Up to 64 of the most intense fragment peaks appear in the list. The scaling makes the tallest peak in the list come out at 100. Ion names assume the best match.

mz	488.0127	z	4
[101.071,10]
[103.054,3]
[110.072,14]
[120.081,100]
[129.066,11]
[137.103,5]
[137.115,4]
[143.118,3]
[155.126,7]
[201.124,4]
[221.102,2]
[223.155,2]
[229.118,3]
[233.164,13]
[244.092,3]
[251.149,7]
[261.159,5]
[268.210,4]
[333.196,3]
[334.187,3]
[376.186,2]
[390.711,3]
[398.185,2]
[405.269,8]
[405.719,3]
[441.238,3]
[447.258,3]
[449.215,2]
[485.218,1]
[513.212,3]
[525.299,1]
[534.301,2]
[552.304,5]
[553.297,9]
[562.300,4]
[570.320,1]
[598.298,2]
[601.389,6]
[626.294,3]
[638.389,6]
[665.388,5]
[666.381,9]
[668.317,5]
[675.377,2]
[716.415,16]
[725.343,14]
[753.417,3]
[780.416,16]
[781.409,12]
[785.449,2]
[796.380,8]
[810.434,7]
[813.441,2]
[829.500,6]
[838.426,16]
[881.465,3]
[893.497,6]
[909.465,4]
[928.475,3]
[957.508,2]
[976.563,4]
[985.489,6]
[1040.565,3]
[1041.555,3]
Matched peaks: y1 = 155.126, y2 = 268.210, y3 = 405.269, y4 = 552.304, y5 = 665.388, y5++ = 333.196, y6 = 780.416, y6++ = 390.711, y7 = 893.497, y8 = 1040.565, b2 = 129.066, b3 = 244.092, b8 = 796.380, b9 = 909.465, y1-H2O = 137.115, y5-CH4SO = 601.389, y6-CH4SO = 716.415, y7-CH4SO = 829.500, y8-CH4SO = 976.563, a2 = 101.071, a9 = 881.465, internal DL-CO = 201.124, internal HL-CO = 223.155, internal DL = 229.118, internal IF-CO = 233.164, internal HL = 251.149, internal IF = 261.159, internal FLD = 376.186, internal LM(+15.99)H = 398.185, internal DLM(+15.99)H = 513.212, imm. H = 110.072, imm. F = 120.081
Peptide matches:
* AGDLR(+10.01)DTGIFLDLM(+15.99)HLK(+8.01) - near certain, 99%
PTMs: a heavy SILAC label on R5, oxidation on M14 and a heavy SILAC label on K17; Molecular formula: C73[13C]12H139N17[15N]6O26S; Mass error: +0.5 ppm; Intensity explained: 67%; Cleavages seen: 11 of 16; Source protein: X-ray repair cross-complementing protein 6 (XRCC6, P12956); Position in protein: 190-206; Species: Homo sapiens; Measured neutral mass: 1948.022 Da; Order taken from the database: A1-G2, L4-G8

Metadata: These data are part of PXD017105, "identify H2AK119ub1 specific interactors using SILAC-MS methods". Sample: Homo sapiens. The study seeks nuclear proteins that bind specifically to nucleosomes carrying H2A lysine 119 monoubiquitination. Immobilised unmodified H2A or H2AK119ub1 mononucleosomes were incubated with SILAC light or heavy 293T nuclear extracts, and the pull-downs were combined and analysed in forward and label-swapped reverse experiments, each in duplicate. Recorded for this sample: strain: HEK293T; material: nuclear extract pull-down; extract: mononucleosome pull-down, in-gel digest; bait: H2AK119ub1 mononucleosome and unmodified H2A mononucleosome mixed. Enzymatic digestion was performed using trypsin. The mass spectrometer used was Q Exactive, with HCD as the fragmentation method.